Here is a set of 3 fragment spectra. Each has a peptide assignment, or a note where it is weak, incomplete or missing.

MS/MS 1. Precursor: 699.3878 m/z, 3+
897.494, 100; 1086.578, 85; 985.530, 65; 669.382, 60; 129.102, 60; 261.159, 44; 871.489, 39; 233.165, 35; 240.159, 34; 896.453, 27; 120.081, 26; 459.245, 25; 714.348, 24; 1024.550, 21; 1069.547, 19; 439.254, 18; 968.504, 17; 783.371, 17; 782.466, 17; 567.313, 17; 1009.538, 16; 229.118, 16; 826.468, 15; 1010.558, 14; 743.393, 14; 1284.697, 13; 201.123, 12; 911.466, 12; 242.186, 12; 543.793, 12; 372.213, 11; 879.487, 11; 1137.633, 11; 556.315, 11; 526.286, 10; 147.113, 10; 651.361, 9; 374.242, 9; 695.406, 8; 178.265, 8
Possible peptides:
#1 LDLAKRN[Deamidated]LDANPSSQIIAR 40%
#2 anything else 60%
Peaks accounted for: 871.489 [y(8)] | 985.530 [y(9)] | 1284.697 [y(12)] | 229.118 [b(2)] | 556.315 [b(10)++] | 968.504 [y(9)-NH3] | 201.123 [a(2)]

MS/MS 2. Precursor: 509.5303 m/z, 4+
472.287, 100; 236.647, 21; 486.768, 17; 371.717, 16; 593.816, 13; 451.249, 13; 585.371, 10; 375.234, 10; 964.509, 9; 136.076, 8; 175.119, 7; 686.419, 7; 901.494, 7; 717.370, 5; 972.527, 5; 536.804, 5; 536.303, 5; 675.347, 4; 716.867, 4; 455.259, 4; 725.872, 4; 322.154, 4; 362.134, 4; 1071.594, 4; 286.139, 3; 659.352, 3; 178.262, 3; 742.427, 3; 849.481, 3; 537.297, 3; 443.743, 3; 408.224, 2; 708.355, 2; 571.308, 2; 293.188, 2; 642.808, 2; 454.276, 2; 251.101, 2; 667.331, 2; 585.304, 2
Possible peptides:
#1 LMGGKAYNKVE[Carbamidomethyl]TTIPSIR 25%
#2 LMGGKAYNK[Carbamidomethyl]VETTPISIR 5%
#3 LMGGK[Carbamidomethyl]AYNKVETTPISIR 5%
#4 anything else 65%
Peaks accounted for (top candidate): 175.119 [y(1)] | 375.234 [y(3)] | 472.287 [y(4)] | 236.647 [y(4)++] | 585.371 [y(5)] | 293.188 [y(5)++] | 686.419 [y(6)] | 536.804 [y(9)++] | 675.347 [b(12)++] | 725.872 [b(13)++] | 454.276 [y(4)-H2O] | 455.259 [y(4)-NH3] | 716.867 [b(13)-H2O++] | 286.139 [VE[Carbamidomethyl] internal] | 136.076 [Imm-Y] | 717.370 [b(13)-H2O++ iso1]

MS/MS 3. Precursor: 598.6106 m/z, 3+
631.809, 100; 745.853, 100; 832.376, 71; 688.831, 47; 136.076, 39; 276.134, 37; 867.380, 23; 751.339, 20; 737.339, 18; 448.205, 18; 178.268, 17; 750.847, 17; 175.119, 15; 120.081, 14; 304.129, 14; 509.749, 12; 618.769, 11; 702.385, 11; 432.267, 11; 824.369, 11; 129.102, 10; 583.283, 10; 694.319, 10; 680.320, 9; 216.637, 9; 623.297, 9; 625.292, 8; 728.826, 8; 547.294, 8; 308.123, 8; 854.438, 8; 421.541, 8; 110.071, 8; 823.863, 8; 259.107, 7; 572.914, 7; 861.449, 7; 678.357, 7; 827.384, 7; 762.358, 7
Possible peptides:
#1 [Delta:H(2)C(2)]-NYNNPFLNEDDTRR 85%
#2 anything else 15%
Peaks accounted for: 175.119 [y(1)] | 432.267 [y(3)] | 216.637 [y(3)++] | 547.294 [y(4)] | 509.749 [y(8)++] | 583.283 [y(9)++] | 631.809 [y(10)++] | 688.831 [y(11)++] | 745.853 [y(12)++] | 827.384 [y(13)++] | 304.129 [b(2)] | 623.297 [y(10)-NH3++] | 680.320 [y(11)-NH3++] | 737.339 [y(12)-NH3++] | 276.134 [a(2)] | 120.081 [Imm-F] | 136.076 [Imm-Y]

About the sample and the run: In terms of species, the sample is from Saccharomyces cerevisiae. Purified proteins crosslinked with BS3 (or EDC/NHS), resolved by SDS-PAGE, bands reduced, alkylated, digested with GluC plus trypsin or trypsin only; EASY-Spray 50 cm C18 nanoLC, Orbitrap Fusion Lumos, high/high MS and MS2 in Orbitrap. Sample conditions: material: recombinant Sgo1 (350-590) with Ycg1 (6-932, delta 499-555)-Brn1 (384-529); treatment: BS3 crosslinking; extract: gel band, trypsin digest. Proteolytic enzyme: trypsin. The instrument was Orbitrap Fusion Lumos.